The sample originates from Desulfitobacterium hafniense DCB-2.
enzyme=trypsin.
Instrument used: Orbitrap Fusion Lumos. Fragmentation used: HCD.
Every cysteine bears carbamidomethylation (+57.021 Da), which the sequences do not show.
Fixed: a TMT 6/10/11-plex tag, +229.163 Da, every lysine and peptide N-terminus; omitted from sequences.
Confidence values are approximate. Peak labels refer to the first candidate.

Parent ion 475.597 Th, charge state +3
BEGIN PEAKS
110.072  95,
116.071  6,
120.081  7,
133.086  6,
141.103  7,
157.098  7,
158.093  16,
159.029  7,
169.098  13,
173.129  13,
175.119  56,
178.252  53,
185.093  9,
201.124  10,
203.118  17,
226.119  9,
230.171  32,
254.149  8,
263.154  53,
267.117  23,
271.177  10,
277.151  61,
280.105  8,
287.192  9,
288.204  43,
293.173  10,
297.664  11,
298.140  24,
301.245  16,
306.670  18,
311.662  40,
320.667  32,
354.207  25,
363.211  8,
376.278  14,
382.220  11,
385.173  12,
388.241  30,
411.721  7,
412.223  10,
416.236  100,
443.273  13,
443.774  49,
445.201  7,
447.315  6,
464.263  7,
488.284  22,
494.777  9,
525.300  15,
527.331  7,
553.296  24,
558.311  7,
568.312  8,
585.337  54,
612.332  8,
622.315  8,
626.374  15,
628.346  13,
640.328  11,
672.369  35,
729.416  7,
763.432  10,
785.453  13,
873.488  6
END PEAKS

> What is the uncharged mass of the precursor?
The expression (m/z − 1.00728) × 3 evaluates to 1423.769 Da.

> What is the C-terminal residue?
R (arginine).

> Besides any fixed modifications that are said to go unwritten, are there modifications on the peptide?
None to report.

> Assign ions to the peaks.
y1 +R 175.119, y2 +I 288.204, y4 +AE 488.284, y5 +P 585.337, y5(2+) 293.173, y6 +S 672.369, y7 +L 785.453, b1 +G 287.192, b2 +E 416.236, b3 +H 553.296, b3(2+) 277.151, b4 +S 640.328, b4(2+) 320.667, y1-NH3 158.093, y2-NH3 271.177, y5-NH3 568.312, b4-H2O 622.315, b4-H2O(2+) 311.662, b6-H2O(2+) 411.721, a2 388.241, a3 525.300, a4 612.332, int(PA-CO) 141.103, int(SP-CO) 157.098, int(PA) 169.098, int(SL-CO) 173.129, int(SP) 185.093, int(SL) 201.124, int(PAE) 298.140, int(SPAE) 385.173, immonium H 110.072, cleaved tag 230.171

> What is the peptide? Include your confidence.
  GEHSLSPAEIR - 0.99

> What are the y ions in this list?
y1, y2, y4, y5, y6 and y7.